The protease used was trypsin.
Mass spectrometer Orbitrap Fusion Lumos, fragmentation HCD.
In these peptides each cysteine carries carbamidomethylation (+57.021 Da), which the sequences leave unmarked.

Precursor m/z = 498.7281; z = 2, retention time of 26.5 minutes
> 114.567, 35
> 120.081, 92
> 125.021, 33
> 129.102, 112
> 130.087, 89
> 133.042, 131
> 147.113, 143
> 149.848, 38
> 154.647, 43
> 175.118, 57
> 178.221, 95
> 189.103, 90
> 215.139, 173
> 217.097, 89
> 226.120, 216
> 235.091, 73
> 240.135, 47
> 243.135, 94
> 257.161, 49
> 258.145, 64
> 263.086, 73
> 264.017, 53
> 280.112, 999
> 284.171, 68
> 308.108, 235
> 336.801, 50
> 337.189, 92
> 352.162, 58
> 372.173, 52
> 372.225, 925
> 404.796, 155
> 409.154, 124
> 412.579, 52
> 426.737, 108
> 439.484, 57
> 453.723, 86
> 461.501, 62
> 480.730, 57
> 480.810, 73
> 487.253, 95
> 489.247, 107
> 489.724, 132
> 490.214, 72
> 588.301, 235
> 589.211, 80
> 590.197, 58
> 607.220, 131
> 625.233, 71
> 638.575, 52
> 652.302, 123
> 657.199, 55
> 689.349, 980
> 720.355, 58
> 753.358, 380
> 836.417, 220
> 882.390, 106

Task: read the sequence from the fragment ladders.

The precursor is at m/z 498.7281, its charge is 2+, and its neutral mass is 995.442 Da.

y ladder as read from the C-terminus, with water plus a proton (19.018) as the base:
y1 147.113: +128.095 = K
y3 372.225: +225.112 = a gap, perhaps P + Q
y4 487.253: +115.028 = D
y5 588.301: +101.048 = T
y6 689.349: +101.048 = T
y7 836.417: +147.068 = F
Delta mass, final y ion to intact peptide (MH+): 160.03 = C(+57.02)

b ions: N-terminus first, starting mass one proton (1.007):
b2 308.108: +307.101 = a gap, perhaps C(+57.02) + F
b3 409.154: +101.046 = T
b5 625.233: +216.079 = a gap, perhaps D + T, or E + S
Going from the last b ion to the whole peptide (MH+ minus water): 353.21 = an unassigned stretch

What the steps support is CFTTD<gap 225.112>K; they leave the rest open.

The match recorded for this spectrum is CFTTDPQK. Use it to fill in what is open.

- PQ: calculated 225.111, observed 225.112
Calculated mass 995.438 Da; observed 995.442 Da.

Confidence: 0.99
Peaks accounted for: imm(F) (120.081); y1-H2O (129.102); y1-NH3 (130.087); a1 (133.042); y1 (147.113); int PQ (226.120); y2-H2O (257.161); y2-NH3 (258.145); a2 (280.112); b2 (308.108); y3 (372.225); b3 (409.154); y4 (487.253); p-H2O++ (489.724); p-NH3++ (490.214); y5 (588.301); b5-H2O (607.220); b5 (625.233); y6 (689.349); y7 (836.417)